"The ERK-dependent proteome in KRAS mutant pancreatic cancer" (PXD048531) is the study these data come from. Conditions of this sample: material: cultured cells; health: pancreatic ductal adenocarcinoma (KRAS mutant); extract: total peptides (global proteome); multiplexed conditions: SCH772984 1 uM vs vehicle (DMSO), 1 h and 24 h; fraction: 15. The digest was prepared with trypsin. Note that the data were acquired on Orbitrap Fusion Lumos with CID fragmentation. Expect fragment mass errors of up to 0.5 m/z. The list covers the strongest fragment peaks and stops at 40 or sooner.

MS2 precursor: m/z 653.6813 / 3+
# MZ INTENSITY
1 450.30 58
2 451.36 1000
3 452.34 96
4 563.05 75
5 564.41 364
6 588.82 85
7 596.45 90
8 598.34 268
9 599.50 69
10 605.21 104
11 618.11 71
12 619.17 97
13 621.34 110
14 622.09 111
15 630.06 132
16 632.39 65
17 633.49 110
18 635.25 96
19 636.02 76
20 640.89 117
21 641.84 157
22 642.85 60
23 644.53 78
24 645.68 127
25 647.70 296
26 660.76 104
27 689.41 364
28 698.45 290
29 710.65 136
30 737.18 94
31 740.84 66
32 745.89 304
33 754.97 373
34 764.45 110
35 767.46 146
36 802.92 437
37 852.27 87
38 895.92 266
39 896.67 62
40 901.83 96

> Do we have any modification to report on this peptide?
Yes. Present: carbamidomethylation on C11 and a TMTpro tag on K16.

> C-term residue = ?
K, lysine.

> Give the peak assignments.
451.36 y1 +K(tmtpro)
564.41 y2 +L
764.45 y4 +LS
632.39 y8++
660.76 y9++ +G
710.65 y10++ +V
767.46 y11++ +N
802.92 y12++ +A
895.92 y14++ +SV
598.34 b12++
698.45 b14++ +LS
754.97 b15++ +L
633.49 y3-H2O
621.34 b7-H2O
689.41 b14-H2O++
745.89 b15-H2O++
647.70 precursor-H2O+++
452.34 y1 isotope

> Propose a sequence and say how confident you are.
{"APSVANVGSHC(cam)DLSLK(tmtpro)": "99%"}